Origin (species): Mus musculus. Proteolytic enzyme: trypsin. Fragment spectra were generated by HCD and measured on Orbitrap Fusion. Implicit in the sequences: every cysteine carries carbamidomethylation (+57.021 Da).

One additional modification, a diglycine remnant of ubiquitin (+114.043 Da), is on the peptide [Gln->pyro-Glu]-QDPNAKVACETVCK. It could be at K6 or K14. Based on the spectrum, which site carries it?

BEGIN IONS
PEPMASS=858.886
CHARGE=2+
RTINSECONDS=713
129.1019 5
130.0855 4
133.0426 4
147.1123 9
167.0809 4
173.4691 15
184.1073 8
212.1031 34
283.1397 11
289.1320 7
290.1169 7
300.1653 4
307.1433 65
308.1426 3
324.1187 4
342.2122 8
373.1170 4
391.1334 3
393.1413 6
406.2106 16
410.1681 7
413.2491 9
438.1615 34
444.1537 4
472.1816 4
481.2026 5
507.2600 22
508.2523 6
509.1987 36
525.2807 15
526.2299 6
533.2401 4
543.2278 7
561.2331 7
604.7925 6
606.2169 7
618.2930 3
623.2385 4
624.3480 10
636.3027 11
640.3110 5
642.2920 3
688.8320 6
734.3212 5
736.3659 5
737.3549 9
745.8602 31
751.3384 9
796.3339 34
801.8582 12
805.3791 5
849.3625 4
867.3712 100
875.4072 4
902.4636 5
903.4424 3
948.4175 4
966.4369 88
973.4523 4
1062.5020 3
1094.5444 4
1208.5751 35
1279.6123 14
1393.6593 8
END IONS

Modification at K6 explains y2 at 307.1433, y7 at 867.3712 and y8 at 966.4369; modification at K14 does not. [Gln->pyro-Glu]-QDPNAK[GG]VACETVCK, with K6 as the site.

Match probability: 0.99
Interpreted peaks: 129.1019 y1-H2O, 130.0855 y1-NH3, 133.0426 imm. C(cam), 147.1123 y1, 184.1073 int. PN-CO, 212.1031 int. PN, 283.1397 int. PNA, 289.1320 y2-H2O, 290.1169 y2-NH3, 307.1433 y2, 324.1187 b3, 342.2122 int. K[GG]V, 406.2106 y3, 410.1681 a4, 413.2491 int. AK[GG]V, 438.1615 b4, 481.2026 a5, 507.2600 y4, 509.1987 b5, 525.2807 int. PNAK[GG], 604.7925 y9 2+, 618.2930 y5-H2O, 624.3480 int. PNAK[GG]V, 636.3027 y5, 640.3110 y10 2+, 745.8602 y12 2+, 751.3384 b6, 796.3339 y6, 849.3625 y7-H2O, 867.3712 y7, 966.4369 y8, 1208.5751 y9, 1279.6123 y10, 1393.6593 y11